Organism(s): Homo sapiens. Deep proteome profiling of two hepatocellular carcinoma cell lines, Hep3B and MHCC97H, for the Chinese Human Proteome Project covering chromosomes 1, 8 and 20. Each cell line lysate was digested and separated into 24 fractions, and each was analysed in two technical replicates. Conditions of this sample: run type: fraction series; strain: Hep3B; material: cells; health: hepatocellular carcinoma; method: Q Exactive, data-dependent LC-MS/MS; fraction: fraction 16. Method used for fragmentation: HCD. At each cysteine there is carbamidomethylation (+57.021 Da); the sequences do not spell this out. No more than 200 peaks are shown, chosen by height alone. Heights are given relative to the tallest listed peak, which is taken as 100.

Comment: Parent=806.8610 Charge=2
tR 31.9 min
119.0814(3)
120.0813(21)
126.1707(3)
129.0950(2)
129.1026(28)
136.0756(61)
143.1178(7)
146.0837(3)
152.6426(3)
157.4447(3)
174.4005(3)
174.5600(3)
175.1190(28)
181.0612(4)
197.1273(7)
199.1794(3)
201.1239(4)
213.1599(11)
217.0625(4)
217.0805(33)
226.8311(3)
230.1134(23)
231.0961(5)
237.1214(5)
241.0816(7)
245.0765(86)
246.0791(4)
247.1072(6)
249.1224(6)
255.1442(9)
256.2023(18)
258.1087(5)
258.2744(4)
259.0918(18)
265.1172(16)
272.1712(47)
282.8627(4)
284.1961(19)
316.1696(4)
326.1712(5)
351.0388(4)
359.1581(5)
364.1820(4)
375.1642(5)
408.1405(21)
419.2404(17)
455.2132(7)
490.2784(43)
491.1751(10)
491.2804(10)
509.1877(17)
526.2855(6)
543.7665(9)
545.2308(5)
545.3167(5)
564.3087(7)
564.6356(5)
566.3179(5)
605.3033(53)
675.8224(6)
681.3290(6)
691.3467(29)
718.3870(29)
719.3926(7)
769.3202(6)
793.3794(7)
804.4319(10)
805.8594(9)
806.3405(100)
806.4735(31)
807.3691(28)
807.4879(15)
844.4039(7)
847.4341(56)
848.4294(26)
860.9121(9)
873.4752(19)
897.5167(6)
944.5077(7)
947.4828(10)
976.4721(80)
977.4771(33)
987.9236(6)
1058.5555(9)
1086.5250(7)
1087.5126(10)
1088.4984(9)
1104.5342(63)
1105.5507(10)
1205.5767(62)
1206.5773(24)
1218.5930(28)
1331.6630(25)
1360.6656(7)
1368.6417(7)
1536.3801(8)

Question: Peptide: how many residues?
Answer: The peptide has 13 residues.

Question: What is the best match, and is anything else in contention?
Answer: DEYTQEEIDAFPR 0.99

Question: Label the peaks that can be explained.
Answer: y(1) 175.1190, y(2) 272.1712, y(3) 419.2404, y(4) 490.2784, y(5) 605.3033, y(6) 718.3870, y(7) 847.4341, y(8) 976.4721, y(9) 1104.5342, y(10) 1205.5767, y(11) 1368.6417, b(2) 245.0765, b(3) 408.1405, b(4) 509.1877, y(2)-NH3 255.1442, y(9)-H2O 1086.5250, y(9)-NH3 1087.5126, y(9)-H2O++ 543.7665, y(11)-H2O++ 675.8224, b(4)-H2O 491.1751, a(2) 217.0805, internal-TQ 230.1134, internal-EE-CO 231.0961, internal-YT-CO 237.1214, internal-EE-H2O 241.0816, internal-YT-H2O 247.1072, internal-QE 258.1087, internal-EE 259.0918, internal-YT 265.1172, internal-TQE 359.1581, imm(F) 120.0813, imm(Y) 136.0756, b(2) isotope 246.0791, y(4) isotope 491.2804, y(6) isotope 719.3926, y(8) isotope 977.4771, y(10) isotope 1206.5773

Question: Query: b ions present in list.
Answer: b2, b3 and b4.

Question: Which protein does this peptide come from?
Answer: Large ribosomal subunit protein uL13m (MRPL13, Q9BYD1), residues 156 to 168.

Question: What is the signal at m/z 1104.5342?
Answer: m/z 1104.5342 is y(9): the last 9 residues (QEEIDAFPR), charge 1+.

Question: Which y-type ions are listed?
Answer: y1, y2, y3, y4, y5, y6, y7, y8, y9, y10 and y11.